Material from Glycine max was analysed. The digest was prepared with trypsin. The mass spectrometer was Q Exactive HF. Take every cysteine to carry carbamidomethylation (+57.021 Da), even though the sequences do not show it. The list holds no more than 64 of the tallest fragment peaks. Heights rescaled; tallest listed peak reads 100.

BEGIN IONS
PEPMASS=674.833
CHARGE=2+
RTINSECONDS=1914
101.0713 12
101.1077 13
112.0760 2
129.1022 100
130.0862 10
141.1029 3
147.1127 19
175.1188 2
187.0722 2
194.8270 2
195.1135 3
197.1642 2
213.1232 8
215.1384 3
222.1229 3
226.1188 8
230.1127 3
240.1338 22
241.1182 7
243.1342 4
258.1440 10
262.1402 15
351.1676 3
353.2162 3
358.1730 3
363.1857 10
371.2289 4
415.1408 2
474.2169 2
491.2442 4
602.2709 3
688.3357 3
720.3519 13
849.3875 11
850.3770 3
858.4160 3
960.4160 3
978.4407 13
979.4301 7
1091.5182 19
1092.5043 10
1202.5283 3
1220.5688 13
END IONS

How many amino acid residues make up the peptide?
Residue count: 11.

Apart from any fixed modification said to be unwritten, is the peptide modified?
None.

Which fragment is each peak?
129.10,y1-H2O
240.13,b2-H2O
1091.52,y9
147.11,y1
262.14,y2
1220.57,y10
101.11,a1
978.44,y8
720.35,y6
101.07,imm. Q
849.39,y7
130.09,y1-NH3
258.14,b2
363.19,y3
241.12,b2-NH3
371.23,b3
491.24,y4
243.13,int. EI
215.14,int. EI-CO
230.11,int. TQ
358.17,int. TQQ
858.42,b7
353.22,b3-H2O
602.27,y5-NH3
960.42,y8-H2O
474.22,y4-NH3

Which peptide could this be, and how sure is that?
KEIEETQQTDK (very strong, 99%)

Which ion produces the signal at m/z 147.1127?
Ion: y1. m/z: 147.1127. Corresponds to the last residue (K), charge 1+.

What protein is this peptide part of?
Ribulose bisphosphate carboxylase/oxygenase activase, chloroplastic (RCAbeta, C6T859), residues 64 to 74; number of other genes with the same peptide: 1.

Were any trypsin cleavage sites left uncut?
Yes; the enzyme missed 1, after K1.

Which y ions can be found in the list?
y1, y2, y3, y4, y6, y7, y8, y9 and y10.